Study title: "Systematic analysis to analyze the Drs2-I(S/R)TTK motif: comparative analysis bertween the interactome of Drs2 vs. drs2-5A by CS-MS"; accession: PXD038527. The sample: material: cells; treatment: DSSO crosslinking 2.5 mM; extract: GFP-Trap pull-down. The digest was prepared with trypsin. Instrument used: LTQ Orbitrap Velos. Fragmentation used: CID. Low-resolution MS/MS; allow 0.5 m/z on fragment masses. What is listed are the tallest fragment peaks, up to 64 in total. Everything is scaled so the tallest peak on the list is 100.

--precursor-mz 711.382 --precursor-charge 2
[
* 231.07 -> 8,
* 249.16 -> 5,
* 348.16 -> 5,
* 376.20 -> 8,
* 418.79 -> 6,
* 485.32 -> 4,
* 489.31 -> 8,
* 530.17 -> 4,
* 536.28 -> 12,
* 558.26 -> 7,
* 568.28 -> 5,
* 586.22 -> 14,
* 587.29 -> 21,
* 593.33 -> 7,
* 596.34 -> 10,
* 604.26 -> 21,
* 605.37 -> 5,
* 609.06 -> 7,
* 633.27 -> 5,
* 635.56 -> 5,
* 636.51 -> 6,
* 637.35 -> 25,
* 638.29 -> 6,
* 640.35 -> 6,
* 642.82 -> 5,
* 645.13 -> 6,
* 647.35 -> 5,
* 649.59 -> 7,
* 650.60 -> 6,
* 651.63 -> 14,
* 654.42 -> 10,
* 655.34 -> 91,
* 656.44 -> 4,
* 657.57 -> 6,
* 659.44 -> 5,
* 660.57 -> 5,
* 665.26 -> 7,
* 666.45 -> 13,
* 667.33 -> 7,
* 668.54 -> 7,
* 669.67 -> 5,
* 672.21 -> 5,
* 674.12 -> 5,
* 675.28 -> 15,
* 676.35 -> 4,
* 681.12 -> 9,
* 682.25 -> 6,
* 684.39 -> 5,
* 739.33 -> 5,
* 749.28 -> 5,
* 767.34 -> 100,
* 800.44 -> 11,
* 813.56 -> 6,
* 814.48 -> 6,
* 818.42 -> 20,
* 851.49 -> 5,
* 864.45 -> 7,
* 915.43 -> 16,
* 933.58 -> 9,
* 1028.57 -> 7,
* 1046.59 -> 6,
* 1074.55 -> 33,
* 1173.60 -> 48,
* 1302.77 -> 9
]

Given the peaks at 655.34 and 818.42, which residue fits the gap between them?
The gap amounts to 163.08; the matching residue is tyrosine (Y) at residue mass 163.06.

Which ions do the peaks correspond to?
- 767.34: b6
- 655.34: y6
- 1173.60: b10
- 1074.55: b9
- 637.35: y6-H2O
- 604.26: b5
- 587.29: b5-NH3
- 818.42: y7
- 915.43: y8-H2O
- 586.22: b5-H2O
- 800.44: y7-H2O
- 1302.77: b11
- 933.58: y8
- 231.07: y2-H2O
- 376.20: b3
- 489.31: b4
- 558.26: y5
- 864.45: b7
- 1028.57: y9-H2O
- 638.29: y6-H2O 13C
- 749.28: b6-H2O
- 249.16: y2
- 605.37: b5 13C
- 739.33: a6
- 656.44: y6 13C

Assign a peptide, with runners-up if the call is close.
* VLYLDYPPLVET | very high

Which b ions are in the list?
b3, b4, b5, b6, b7, b9, b10 and b11.

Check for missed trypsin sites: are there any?
No missed sites.